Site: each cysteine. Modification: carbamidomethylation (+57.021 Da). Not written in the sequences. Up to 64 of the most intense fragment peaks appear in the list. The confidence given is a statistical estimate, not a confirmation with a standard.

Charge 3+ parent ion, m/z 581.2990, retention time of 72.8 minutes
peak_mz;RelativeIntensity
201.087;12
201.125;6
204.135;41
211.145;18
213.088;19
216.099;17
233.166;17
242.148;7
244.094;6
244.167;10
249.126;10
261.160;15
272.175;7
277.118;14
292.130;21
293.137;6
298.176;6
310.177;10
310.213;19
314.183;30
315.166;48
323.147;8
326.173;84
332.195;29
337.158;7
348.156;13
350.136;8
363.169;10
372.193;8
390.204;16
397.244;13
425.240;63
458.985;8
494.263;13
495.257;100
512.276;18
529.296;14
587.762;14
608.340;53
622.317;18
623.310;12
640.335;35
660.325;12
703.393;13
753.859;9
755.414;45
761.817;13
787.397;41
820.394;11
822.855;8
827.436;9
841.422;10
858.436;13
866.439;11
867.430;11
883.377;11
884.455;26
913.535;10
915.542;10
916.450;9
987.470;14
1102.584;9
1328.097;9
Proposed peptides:
  DPIVSQFAEFLYQGK (prob. 98%)
PTMs: none
Chemical formula: C82H120N18O24
Monoisotopic mass: 1740.8723 Da
Precursor error: +1.7 ppm
Share of listed intensity explained: 79%
Backbone bonds with an ion: 12 of 14
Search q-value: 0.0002
Source protein: Apoptosis-inducing factor 3 isoform X1 (LOC113515218, A0ABM3MLM7)
Residues: 562-576
Matched peaks: 204.135 is y_2 +GK; 332.195 is y_3 +Q; 495.257 is y_4 +Y; 608.340 is y_5 +L; 755.414 is y_6 +F; 884.455 is y_7 +E; 213.088 is b_2 +DP; 326.173 is b_3 +I; 425.240 is b_4 +V; 512.276 is b_5 +S; 640.335 is b_6 +Q; 787.397 is b_7 +F; 858.436 is b_8 +A; 987.470 is b_9 +E; 314.183 is y_3-H2O; 315.166 is y_3-NH3; 866.439 is y_7-H2O; 867.430 is y_7-NH3; 494.263 is b_5-H2O; 622.317 is b_6-H2O; 623.310 is b_6-NH3; 841.422 is b_8-NH3; 298.176 is a_3; 397.244 is a_4; 201.087 is internal-AE; 211.145 is internal-PI; 216.099 is internal-SQ; 233.166 is internal-FL-CO; 249.126 is internal-EF-CO; 261.160 is internal-FL; 277.118 is internal-EF; 292.130 is internal-YQ; 310.213 is internal-PIV; 348.156 is internal-FAE; 363.169 is internal-SQF; 372.193 is internal-EFL-H2O; 390.204 is internal-EFL

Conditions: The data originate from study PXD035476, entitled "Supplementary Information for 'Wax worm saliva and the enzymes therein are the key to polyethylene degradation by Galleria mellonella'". Taxon: Galleria mellonella. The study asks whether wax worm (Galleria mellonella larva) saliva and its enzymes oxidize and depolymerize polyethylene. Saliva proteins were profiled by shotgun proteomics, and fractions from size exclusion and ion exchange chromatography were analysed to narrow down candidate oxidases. Sample conditions: material: saliva; time: larva; medium: beeswax. Peptides were generated by digestion with trypsin. The mass spectrometer used for acquisition was Q Exactive HF.